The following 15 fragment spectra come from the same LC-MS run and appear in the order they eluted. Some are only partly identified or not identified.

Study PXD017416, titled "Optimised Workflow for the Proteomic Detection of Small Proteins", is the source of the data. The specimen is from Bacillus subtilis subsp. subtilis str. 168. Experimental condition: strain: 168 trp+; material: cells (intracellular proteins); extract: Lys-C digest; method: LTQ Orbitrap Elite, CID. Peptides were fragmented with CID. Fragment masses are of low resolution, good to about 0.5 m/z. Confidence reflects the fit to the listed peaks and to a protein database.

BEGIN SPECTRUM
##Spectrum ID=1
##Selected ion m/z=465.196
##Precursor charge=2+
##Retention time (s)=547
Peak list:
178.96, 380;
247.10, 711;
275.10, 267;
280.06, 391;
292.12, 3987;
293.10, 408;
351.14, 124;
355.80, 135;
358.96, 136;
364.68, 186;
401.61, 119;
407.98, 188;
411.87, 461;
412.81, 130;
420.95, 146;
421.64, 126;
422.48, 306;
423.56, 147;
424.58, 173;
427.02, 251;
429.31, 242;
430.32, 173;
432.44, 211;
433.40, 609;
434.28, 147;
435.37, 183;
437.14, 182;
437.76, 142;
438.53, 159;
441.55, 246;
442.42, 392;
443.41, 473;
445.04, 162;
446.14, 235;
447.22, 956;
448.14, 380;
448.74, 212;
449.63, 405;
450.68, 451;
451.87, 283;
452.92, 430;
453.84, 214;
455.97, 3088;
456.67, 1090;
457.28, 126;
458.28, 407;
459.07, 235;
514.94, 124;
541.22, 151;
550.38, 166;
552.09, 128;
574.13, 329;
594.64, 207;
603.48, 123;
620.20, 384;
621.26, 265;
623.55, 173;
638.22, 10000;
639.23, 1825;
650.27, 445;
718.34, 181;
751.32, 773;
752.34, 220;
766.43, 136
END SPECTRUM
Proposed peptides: {"YKPNM(ox)TC(cam)": "99%"}
Annotated peaks: y1 at 178.96; y2 at 280.06; y3 at 427.02; y5 at 638.22; b2 at 292.12; b5 at 650.27; b6 at 751.32; y5-H2O at 620.20; b2-NH3 at 275.10; parent-H2O^2 at 455.97; y5+i at 639.23; b6+i at 752.34

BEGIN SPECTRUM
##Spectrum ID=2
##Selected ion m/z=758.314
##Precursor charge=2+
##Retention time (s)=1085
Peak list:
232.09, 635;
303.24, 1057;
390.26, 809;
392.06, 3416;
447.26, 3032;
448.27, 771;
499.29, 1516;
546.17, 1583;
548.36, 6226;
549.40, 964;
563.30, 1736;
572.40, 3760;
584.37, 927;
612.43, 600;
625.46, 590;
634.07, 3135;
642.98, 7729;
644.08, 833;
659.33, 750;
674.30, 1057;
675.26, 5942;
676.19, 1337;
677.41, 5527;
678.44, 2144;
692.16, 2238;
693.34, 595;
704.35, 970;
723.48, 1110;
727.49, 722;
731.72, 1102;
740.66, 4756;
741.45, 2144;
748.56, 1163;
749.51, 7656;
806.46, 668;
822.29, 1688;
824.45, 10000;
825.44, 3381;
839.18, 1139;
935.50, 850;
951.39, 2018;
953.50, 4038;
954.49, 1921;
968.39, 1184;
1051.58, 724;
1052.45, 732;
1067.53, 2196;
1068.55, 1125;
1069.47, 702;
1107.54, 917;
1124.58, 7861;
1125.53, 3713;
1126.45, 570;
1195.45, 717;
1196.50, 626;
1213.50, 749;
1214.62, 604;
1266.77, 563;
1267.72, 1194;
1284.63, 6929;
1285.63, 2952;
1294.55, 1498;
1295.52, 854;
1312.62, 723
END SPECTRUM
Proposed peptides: no confident match

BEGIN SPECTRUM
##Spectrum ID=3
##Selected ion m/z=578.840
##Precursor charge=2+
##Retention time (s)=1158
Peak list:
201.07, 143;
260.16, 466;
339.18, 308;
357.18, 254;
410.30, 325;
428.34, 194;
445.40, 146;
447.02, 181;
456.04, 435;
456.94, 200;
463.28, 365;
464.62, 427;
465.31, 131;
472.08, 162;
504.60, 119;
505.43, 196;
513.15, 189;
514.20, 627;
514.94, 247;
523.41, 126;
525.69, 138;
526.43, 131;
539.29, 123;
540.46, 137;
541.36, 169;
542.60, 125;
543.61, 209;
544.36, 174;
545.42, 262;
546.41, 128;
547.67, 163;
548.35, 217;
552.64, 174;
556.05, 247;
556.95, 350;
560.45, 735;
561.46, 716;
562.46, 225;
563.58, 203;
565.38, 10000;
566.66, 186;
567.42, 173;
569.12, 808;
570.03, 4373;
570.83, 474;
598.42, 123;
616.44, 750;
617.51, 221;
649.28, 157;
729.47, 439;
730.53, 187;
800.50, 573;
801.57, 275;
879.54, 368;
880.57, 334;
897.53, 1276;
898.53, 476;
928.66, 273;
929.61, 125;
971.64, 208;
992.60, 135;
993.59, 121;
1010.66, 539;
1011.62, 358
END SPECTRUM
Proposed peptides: {"Q(deam)VQAIAREIK": "75%", "QVQ(deam)AIAREIK": "25%"}
Annotated peaks (top candidate): y2 at 260.16; y4 at 545.42; y5 at 616.44; y6 at 729.47; y7 at 800.50; y8 at 928.66; b3 at 357.18; b8 at 897.53; b3-H2O at 339.18; b4-H2O at 410.30; b8-H2O at 879.54; parent-H2O^2 at 570.03; y4+i at 546.41; y5+i at 617.51; y6+i at 730.53; y7+i at 801.57; b8+i at 898.53; y8+i at 929.61

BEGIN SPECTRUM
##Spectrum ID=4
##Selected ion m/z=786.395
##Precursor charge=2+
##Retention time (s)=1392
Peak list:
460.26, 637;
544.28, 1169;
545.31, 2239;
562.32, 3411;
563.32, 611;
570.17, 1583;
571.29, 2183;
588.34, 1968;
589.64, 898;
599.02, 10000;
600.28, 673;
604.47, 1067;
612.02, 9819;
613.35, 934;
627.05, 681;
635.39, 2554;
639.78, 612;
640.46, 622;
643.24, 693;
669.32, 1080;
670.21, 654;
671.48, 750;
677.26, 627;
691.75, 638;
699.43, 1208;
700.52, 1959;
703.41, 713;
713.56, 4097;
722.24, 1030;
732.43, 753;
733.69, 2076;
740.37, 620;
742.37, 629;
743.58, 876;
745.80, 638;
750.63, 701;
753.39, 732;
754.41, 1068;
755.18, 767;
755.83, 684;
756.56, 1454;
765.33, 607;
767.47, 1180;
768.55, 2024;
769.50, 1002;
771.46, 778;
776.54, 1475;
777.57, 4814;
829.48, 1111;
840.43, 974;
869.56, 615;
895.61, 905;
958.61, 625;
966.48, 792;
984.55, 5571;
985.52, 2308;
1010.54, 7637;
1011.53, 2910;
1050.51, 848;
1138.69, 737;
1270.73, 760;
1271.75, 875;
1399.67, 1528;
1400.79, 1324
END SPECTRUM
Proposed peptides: no reliable match

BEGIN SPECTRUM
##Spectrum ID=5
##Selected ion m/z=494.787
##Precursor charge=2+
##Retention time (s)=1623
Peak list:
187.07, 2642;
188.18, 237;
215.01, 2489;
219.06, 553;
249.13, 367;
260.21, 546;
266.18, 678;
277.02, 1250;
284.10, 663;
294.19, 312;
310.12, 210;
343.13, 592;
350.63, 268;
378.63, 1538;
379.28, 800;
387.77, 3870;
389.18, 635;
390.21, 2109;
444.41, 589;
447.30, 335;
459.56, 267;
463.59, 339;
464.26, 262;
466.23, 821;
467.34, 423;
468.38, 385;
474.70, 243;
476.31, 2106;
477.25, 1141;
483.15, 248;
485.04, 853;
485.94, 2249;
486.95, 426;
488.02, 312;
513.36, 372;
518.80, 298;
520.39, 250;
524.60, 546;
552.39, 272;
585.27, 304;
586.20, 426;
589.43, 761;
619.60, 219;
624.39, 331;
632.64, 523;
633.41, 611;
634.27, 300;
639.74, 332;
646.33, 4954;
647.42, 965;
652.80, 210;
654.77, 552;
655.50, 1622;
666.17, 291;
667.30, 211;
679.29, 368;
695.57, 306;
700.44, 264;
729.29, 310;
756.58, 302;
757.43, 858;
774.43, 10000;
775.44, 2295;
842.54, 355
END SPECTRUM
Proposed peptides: {"TLQGLSELK": "99%"}
Annotated peaks: y2 at 260.21; y3 at 389.18; y4 at 476.31; y6 at 646.33; y7 at 774.43; y7^2 at 387.77; b2 at 215.01; b3 at 343.13; b5 at 513.36; b7 at 729.29; b8 at 842.54; y7-NH3 at 757.43; y7-H2O^2 at 378.63; a2 at 187.07; parent-H2O^2 at 485.94; y6+i at 647.42; y7+i at 775.44

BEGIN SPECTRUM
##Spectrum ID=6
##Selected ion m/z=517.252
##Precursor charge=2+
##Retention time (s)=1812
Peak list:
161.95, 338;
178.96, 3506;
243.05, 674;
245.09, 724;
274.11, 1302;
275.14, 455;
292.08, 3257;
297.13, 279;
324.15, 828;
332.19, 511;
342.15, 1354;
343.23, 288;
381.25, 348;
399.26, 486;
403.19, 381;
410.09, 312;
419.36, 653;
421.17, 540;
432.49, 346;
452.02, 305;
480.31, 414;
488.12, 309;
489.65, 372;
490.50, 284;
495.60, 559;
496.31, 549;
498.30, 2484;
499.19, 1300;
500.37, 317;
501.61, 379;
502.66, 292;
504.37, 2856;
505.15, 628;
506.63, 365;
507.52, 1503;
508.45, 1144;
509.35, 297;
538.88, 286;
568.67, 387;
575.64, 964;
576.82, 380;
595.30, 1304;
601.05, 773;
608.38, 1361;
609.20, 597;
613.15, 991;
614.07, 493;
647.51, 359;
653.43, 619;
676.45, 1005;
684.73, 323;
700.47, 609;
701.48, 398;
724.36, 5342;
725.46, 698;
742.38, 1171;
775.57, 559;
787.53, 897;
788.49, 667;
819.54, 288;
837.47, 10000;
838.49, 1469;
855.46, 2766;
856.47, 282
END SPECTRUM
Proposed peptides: {"EEVRVEIC(cam)": "99%"}
Annotated peaks: y1 at 178.96; y2 at 292.08; y3 at 421.17; y5 at 676.45; b6 at 742.38; b7 at 855.46; y2-H2O at 274.11; y3-H2O at 403.19; b4-H2O at 496.31; b5-H2O at 595.30; b6-H2O at 724.36; b7-H2O at 837.47; b7-H2O+i at 838.49; b7+i at 856.47

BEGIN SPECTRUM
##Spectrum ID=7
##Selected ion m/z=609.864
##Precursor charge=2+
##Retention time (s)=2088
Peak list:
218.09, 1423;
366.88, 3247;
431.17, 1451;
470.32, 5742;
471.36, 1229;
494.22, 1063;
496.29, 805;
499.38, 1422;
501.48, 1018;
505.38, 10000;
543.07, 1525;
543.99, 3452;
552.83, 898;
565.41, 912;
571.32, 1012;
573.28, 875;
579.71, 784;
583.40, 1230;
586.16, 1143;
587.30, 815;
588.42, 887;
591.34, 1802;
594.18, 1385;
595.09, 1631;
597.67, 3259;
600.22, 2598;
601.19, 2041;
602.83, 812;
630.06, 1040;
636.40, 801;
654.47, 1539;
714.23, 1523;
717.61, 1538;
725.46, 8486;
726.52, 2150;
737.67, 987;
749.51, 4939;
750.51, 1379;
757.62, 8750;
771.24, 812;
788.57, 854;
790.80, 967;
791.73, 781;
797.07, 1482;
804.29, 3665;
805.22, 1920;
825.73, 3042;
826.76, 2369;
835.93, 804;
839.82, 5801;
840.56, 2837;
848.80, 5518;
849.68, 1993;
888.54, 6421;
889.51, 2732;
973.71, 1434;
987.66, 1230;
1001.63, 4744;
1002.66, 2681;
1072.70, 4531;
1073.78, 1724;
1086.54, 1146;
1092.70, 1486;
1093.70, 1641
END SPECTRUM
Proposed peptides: {"RVVDLAAYIAK": "99%"}
Annotated peaks: y2 at 218.09; y4 at 494.22; y5 at 565.41; y6 at 636.40; y7 at 749.51; b4 at 470.32; b5 at 583.40; b6 at 654.47; b7 at 725.46; b8 at 888.54; b9 at 1001.63; b10 at 1072.70; b4+i at 471.36; b7+i at 726.52; y7+i at 750.51; b8+i at 889.51; b9+i at 1002.66; b10+i at 1073.78

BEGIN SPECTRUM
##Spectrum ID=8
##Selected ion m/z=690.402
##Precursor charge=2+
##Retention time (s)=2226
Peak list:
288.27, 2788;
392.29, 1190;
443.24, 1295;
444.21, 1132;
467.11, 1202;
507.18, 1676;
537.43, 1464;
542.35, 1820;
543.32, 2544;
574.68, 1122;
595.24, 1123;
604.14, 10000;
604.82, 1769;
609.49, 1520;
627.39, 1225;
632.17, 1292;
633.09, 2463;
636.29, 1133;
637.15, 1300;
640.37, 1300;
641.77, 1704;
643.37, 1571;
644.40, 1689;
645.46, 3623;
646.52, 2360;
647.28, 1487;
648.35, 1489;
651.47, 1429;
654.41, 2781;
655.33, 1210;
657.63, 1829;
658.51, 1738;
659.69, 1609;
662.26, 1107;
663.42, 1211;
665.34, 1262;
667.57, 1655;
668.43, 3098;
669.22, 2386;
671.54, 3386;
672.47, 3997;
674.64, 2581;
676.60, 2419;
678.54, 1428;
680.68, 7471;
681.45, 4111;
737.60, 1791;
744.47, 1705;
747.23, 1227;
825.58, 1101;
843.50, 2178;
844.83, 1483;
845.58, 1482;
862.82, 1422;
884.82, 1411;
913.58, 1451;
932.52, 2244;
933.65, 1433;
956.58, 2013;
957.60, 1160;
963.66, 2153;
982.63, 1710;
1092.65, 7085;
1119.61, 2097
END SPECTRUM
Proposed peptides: {"(+26)-AGLIRVTPEELR": "75%"}
Annotated peaks: y2 at 288.27; y5 at 643.37; y6 at 744.47; y7 at 843.50; b5 at 537.43; b7 at 737.60; b9 at 963.66; b10 at 1092.65; y8-NH3 at 982.63

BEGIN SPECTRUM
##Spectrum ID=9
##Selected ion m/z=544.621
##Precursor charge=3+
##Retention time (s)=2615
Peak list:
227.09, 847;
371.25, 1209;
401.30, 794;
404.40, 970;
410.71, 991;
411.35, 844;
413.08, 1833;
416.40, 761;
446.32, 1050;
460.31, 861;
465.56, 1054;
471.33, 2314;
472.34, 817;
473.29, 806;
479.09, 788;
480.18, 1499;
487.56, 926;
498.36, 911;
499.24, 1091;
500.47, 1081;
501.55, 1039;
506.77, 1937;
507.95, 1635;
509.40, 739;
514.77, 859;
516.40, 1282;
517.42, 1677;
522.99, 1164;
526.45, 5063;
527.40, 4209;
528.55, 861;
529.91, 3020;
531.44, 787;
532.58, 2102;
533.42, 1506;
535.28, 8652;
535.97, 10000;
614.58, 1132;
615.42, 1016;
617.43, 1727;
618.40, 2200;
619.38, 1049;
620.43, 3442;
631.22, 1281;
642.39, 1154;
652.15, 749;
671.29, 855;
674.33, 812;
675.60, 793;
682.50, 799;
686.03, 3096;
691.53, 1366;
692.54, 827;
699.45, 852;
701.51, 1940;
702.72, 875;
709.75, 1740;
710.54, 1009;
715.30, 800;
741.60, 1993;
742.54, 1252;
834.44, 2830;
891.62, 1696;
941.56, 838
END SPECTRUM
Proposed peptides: {"TELINAVAEASE(cam)LSK": "35%", "TELINAVAEASELSK(cam)": "20%"}
Annotated peaks (top candidate): y4 at 533.42; y5 at 620.43; y6 at 691.53; y8 at 891.62; y8^2 at 446.32; y10^2 at 531.44; y13^2 at 701.51; b7 at 741.60; b9 at 941.56; b9^2 at 471.33; y4-NH3 at 516.40; b7+i at 742.54

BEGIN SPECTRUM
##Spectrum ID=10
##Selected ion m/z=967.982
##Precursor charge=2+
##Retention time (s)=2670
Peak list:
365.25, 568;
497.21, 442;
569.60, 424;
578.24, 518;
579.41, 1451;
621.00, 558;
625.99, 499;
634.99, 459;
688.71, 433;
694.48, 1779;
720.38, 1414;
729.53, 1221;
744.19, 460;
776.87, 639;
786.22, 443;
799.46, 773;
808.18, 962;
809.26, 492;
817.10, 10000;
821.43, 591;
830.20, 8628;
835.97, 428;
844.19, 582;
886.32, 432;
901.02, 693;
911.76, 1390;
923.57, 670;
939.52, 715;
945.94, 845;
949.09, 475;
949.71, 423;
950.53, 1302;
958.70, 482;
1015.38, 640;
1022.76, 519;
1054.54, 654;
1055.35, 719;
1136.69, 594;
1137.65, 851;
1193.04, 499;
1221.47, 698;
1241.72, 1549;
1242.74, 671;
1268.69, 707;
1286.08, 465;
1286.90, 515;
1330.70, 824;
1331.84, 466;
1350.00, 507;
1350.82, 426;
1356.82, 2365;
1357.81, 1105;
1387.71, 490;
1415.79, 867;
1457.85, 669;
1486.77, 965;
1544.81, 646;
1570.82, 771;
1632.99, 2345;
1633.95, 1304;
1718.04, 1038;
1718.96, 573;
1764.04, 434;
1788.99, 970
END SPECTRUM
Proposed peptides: {"(+26)-IYPGENVGRGGDDTLFAK": "65%"}
Annotated peaks: y3 at 365.25; y5 at 579.41; y6 at 694.48; y9 at 923.57; y11 at 1136.69; y16 at 1632.99; y16^2 at 817.10; b7 at 799.46; b12 at 1241.72; b13 at 1356.82; b14 at 1457.85; b14^2 at 729.53; b15 at 1570.82; b16 at 1718.04; b17 at 1788.99; y16-H2O^2 at 808.18; b12+i at 1242.74; b13+i at 1357.81; y16+i at 1633.95; b16+i at 1718.96

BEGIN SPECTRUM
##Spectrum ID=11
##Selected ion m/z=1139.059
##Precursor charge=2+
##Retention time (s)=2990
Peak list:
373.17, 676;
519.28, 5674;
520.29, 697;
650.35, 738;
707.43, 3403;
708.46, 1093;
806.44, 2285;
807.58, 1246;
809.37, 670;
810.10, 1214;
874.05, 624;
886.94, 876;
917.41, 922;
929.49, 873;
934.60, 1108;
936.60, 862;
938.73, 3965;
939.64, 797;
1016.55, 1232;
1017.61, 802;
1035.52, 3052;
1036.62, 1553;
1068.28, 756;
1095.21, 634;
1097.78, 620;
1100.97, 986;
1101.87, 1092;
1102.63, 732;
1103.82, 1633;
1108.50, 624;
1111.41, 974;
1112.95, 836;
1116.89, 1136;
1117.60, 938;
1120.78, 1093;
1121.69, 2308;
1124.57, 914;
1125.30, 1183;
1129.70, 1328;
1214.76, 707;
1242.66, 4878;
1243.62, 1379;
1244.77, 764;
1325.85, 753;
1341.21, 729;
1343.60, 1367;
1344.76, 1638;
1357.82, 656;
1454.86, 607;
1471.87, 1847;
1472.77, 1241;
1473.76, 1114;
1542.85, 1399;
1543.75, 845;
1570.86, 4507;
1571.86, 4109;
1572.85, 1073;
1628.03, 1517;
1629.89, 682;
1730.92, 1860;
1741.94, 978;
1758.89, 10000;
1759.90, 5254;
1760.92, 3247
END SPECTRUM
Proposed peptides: {"ANTDEEARELLTQVGMPFQK": "99%"}
Annotated peaks: y4 at 519.28; y5 at 650.35; y6 at 707.43; y7 at 806.44; y8 at 934.60; y9 at 1035.52; y14^2 at 809.37; y15^2 at 874.05; y16^2 at 938.73; y19^2 at 1103.82; b9 at 1016.55; b10 at 1129.70; b11 at 1242.66; b12 at 1343.60; b13 at 1471.87; b14 at 1570.86; b15 at 1628.03; b16 at 1758.89; y8-NH3 at 917.41; b12-H2O at 1325.85; b13-NH3 at 1454.86; b16-NH3 at 1741.94; a11 at 1214.76; a14 at 1542.85; a16 at 1730.92; y4+i at 520.29; y6+i at 708.46; y7+i at 807.58; b9+i at 1017.61; y9+i at 1036.62; b11+i at 1243.62; b13+i at 1472.77; b14+i at 1571.86; b16+i at 1759.90

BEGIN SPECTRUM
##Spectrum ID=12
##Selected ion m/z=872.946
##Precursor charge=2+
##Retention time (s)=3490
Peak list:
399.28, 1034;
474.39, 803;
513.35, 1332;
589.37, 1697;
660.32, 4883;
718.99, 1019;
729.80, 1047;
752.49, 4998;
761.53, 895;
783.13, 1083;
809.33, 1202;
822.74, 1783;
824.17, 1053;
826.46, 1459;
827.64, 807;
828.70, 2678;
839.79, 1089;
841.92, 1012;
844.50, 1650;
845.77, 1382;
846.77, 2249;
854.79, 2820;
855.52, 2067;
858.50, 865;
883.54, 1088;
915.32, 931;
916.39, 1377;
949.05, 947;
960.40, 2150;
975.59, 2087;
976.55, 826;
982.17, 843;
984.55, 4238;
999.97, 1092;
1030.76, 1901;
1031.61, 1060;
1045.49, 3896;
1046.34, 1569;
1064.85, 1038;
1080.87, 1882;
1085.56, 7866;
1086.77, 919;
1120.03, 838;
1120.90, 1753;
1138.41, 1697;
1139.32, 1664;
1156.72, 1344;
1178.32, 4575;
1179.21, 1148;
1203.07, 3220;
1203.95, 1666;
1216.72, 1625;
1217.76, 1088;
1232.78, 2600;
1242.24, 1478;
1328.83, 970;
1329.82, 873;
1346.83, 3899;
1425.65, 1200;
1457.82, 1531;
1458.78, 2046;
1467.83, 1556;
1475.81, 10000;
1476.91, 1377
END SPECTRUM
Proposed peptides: {"(cam)-LVENFTTMYDTILK": "70%"}
Annotated peaks: y4 at 474.39; y5 at 589.37; y6 at 752.49; y7 at 883.54; y8 at 984.55; y9 at 1085.56; y10 at 1232.78; y11 at 1346.83; y12 at 1475.81; b3 at 399.28; b4 at 513.35; b5 at 660.32; b6 at 761.53; b9 at 1156.72; y12-NH3 at 1458.78; b7-H2O at 844.50; b8-H2O at 975.59; b12-H2O at 1467.83; b8-H2O+i at 976.55; y12+i at 1476.91

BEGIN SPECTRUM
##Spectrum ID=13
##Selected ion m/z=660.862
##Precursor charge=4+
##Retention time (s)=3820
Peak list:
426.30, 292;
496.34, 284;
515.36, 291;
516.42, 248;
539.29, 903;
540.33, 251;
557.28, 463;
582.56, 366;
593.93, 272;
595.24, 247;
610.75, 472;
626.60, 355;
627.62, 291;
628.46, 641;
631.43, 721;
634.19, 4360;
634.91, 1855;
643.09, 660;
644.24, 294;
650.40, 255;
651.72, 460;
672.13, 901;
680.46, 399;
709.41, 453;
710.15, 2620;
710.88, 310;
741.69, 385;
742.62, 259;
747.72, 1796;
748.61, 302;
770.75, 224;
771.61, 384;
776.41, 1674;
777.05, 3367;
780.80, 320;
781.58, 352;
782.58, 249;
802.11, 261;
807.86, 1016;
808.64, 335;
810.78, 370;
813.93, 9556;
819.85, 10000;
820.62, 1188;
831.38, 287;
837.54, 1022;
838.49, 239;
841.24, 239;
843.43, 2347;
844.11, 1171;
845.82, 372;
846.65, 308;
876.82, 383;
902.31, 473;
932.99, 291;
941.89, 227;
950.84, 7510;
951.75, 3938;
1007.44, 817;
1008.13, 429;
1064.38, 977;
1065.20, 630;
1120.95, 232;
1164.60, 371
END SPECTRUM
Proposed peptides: {"LAESLNLPLEQIMHMPQ(deam)HILLAK": "45%", "LAESLNLPLEQ(deam)IMHMPQHILLAK": "45%"}
Annotated peaks (top candidate): y5 at 557.28; y16^2 at 950.84; y16^3 at 634.19; y17^2 at 1007.44; y17^3 at 672.13; y18^2 at 1064.38; y18^3 at 710.15; y19^3 at 747.72; y20^3 at 776.41; y21^3 at 819.85; y22^3 at 843.43; b6 at 628.46; y5-H2O at 539.29

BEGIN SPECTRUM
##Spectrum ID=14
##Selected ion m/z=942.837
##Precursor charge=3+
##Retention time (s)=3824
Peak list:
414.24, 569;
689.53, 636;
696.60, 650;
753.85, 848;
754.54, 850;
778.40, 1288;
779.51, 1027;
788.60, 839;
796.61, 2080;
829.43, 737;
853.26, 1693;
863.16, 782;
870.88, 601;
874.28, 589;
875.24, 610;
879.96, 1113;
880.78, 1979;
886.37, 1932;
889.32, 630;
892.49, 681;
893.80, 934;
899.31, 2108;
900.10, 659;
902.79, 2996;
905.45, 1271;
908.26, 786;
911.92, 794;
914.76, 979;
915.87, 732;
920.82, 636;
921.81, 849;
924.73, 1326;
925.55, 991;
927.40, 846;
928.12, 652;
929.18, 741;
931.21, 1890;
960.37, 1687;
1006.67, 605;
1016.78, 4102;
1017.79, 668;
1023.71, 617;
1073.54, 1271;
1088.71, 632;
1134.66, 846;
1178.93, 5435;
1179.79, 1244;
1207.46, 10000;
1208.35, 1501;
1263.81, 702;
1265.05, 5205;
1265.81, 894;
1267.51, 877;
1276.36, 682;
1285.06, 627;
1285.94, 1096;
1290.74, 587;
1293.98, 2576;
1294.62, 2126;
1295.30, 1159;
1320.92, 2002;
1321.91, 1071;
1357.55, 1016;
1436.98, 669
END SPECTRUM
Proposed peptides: {"IGQDGPNLLDVIRN(deam)GEAQFVINTLTK": "95%"}
Annotated peaks: y6 at 689.53; y7 at 788.60; y10 at 1134.66; y11 at 1263.81; y12 at 1320.92; y14^2 at 796.61; y15^2 at 853.26; y16^2 at 902.79; y17^2 at 960.37; y18^2 at 1016.78; y19^2 at 1073.54; y21^2 at 1178.93; y22^2 at 1207.46; y23^2 at 1265.05; y24^3 at 886.37; y25^2 at 1357.55; y25^3 at 905.45; b4 at 414.24; b10 at 1023.71; b13^2 at 696.60; b8-NH3 at 778.40; b14^2 or y20^3 at 753.85; y12+i at 1321.91

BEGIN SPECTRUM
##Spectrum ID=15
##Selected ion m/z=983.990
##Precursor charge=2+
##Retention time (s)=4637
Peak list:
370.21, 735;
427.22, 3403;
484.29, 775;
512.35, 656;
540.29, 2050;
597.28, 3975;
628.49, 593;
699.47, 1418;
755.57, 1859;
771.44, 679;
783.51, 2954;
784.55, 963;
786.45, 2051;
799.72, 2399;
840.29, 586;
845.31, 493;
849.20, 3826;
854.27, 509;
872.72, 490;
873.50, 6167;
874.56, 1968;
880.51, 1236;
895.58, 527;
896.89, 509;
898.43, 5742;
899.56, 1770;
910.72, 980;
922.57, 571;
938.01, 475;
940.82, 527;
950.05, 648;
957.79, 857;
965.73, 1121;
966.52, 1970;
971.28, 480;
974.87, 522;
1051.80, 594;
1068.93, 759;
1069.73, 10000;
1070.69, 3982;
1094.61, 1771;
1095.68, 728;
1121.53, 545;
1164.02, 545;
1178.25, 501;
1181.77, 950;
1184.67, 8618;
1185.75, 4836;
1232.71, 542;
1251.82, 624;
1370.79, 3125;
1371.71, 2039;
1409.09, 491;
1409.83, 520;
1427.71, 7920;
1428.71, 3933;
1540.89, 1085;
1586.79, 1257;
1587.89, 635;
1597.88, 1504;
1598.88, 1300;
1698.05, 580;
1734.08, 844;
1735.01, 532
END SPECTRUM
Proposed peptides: {"(+26)-LMVGLGWDPVSSGGGFFSK": "90%"}
Annotated peaks: y7 at 699.47; y8 at 786.45; y9 at 873.50; y11 at 1069.73; y12 at 1184.67; y13 at 1370.79; y14 at 1427.71; y15 at 1540.89; y16 at 1597.88; y16^2 at 799.72; y17^2 at 849.20; b3 at 370.21; b4 at 427.22; b5 at 540.29; b6 at 597.28; b7 at 783.51; b8 at 898.43; b10 at 1094.61; b11 at 1181.77; b16 at 1586.79; b17 at 1734.08; y14-H2O at 1409.83; b8-H2O at 880.51; a5 at 512.35; a7 at 755.57; b7+i at 784.55; y9+i at 874.56; b8+i at 899.56; y11+i at 1070.69; b10+i at 1095.68; y12+i at 1185.75; y13+i at 1371.71; y14+i at 1428.71; b16+i at 1587.89; y16+i at 1598.88; b17+i at 1735.01